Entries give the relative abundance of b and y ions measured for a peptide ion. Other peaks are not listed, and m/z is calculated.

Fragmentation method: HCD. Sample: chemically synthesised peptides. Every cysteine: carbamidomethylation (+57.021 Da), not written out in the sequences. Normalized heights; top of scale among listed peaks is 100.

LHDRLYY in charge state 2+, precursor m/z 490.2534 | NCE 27
- 182.0812	35 = y1
- 251.1503	23 = b2
- 318.1848	4 = b5^2
- 345.1445	5 = y2
- 366.1772	2 = b3
- 399.7165	23 = b6^2
- 433.7114	100 = y6^2
- 522.2783	3 = b4
- 614.3297	6 = y4
- 635.3624	9 = b5
- 729.3566	58 = y5
- 798.4257	14 = b6
- 866.4155	16 = y6

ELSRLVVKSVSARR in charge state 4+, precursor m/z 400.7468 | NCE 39
- 175.1190	100 = y1
- 201.6322	2 = y3^2
- 243.1339	4 = b2
- 245.1482	6 = y4^2
- 294.6824	11 = y5^2
- 331.2201	2 = y2
- 338.1985	69 = y6^2
- 372.2400	2 = y10^3
- 402.2459	73 = y7^2
- 424.2737	4 = y11^3
- 451.7802	40 = y8^2
- 453.2844	31 = y12^3
- 486.2671	12 = b4
- 489.2892	18 = y4
- 490.9791	11 = y13^3
- 501.3144	10 = y9^2
- 557.8564	7 = y10^2
- 588.3576	6 = y5
- 599.3511	6 = b5
- 675.3896	16 = y6
- 698.4196	4 = b6
- 803.4846	2 = y7

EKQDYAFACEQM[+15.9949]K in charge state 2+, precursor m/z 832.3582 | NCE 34
- 147.1128	27 = y1
- 258.1448	67 = b2
- 294.1482	82 = y2
- 386.2034	100 = b3
- 422.2068	24 = y3
- 501.2303	30 = b4
- 551.2494	30 = y4
- 664.2937	12 = b5
- 711.2800	70 = y5
- 735.3308	15 = b6
- 782.3171	79 = y6
- 882.3992	9 = b7
- 929.3856	70 = y7
- 953.4363	9 = b8
- 1000.4227	58 = y8
- 1113.4669	9 = b9
- 1163.4860	33 = y9
- 1242.5095	3 = b10
- 1278.5129	30 = y10
- 1406.5715	9 = y11

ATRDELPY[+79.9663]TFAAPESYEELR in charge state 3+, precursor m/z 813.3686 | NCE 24
- 175.1190	2 = y1
- 392.2034	2 = b7^2
- 417.2456	1 = y3
- 511.7431	94 = y8^2
- 513.7183	2 = b8^2
- 546.2882	3 = y4
- 547.2617	21 = y9^2
- 564.2421	12 = b9^2
- 573.2627	2 = b5
- 637.7763	16 = b10^2
- 673.2949	52 = b11^2
- 686.3468	27 = b6
- 708.8134	29 = b12^2
- 796.3835	12 = y6
- 876.8795	7 = y14^2
- 925.4261	6 = y7
- 1022.4789	100 = y8
- 1026.4292	3 = b8
- 1093.5160	22 = y9
- 1127.4769	8 = b9
- 1164.5531	12 = y10
- 1274.5453	3 = b10
- 1345.5824	11 = b11
- 1416.6195	25 = b12

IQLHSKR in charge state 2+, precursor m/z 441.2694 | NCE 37
- 175.1190	47 = y1
- 242.1499	47 = b2
- 264.1561	33 = y4^2
- 303.2139	9 = y2
- 320.6981	10 = y5^2
- 384.7274	4 = y6^2
- 390.2459	49 = y3
- 527.3049	78 = y4
- 640.3889	100 = y5
- 768.4475	27 = y6